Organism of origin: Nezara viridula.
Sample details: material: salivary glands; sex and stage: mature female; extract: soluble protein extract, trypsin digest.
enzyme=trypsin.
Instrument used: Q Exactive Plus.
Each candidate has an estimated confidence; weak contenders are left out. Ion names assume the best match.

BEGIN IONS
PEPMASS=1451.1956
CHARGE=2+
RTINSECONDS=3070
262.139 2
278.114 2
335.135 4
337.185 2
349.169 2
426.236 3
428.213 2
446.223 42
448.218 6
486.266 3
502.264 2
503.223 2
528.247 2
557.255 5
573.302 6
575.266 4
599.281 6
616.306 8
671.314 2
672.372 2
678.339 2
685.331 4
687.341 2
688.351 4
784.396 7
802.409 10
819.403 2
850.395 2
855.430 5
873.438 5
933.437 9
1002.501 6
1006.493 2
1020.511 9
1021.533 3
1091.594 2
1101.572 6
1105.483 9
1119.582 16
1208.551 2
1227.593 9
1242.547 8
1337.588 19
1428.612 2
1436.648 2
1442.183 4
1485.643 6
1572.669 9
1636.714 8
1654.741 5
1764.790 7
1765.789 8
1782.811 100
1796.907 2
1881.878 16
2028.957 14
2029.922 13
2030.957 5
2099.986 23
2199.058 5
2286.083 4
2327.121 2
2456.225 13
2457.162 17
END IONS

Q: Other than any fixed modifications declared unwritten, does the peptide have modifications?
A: None.

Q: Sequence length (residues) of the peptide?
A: Number of residues: 27.

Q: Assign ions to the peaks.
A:
262.139: y(2)
349.169: y(3)
446.223: y(4)
575.266: y(5)
688.351: y(6)
933.437: y(8)
1105.483: y(10)
1242.547: y(11)
1428.612: y(12)
1485.643: y(13)
1572.669: y(14)
1782.811: y(16)
1881.878: y(17)
2028.957: y(18)
2099.986: y(19)
2199.058: y(20)
2286.083: y(21)
1227.593: y(23)^2+
448.218: b(4)
616.306: b(6)
802.409: b(8)
873.438: b(9)
1020.511: b(10)
1119.582: b(11)
1796.907: b(17)
2327.121: b(22)
428.213: y(4)-H2O
557.255: y(5)-H2O
1764.790: y(16)-H2O
1765.789: y(16)-NH3
528.247: b(5)-NH3
599.281: b(6)-NH3
685.331: b(7)-H2O
784.396: b(8)-H2O
855.430: b(9)-H2O
1002.501: b(10)-H2O
1101.572: b(11)-H2O
1091.594: a(11)
1442.183: precursor-H2O^2+
278.114: internal YN
335.135: internal GYN
426.236: internal PASVA
573.302: internal PASVAF
678.339: internal PISGWH

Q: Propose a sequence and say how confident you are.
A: IGYNPASVAFVPISGWHGDNMLEPSDK
ID confidence: near certain, 99%

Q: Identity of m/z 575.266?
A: The signal at m/z 575.266 is annotated y(5): the last 5 residues (EPSDK), charge 1+.

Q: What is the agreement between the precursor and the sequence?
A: Error -1.3 ppm vs. calculated m/z 1451.1974.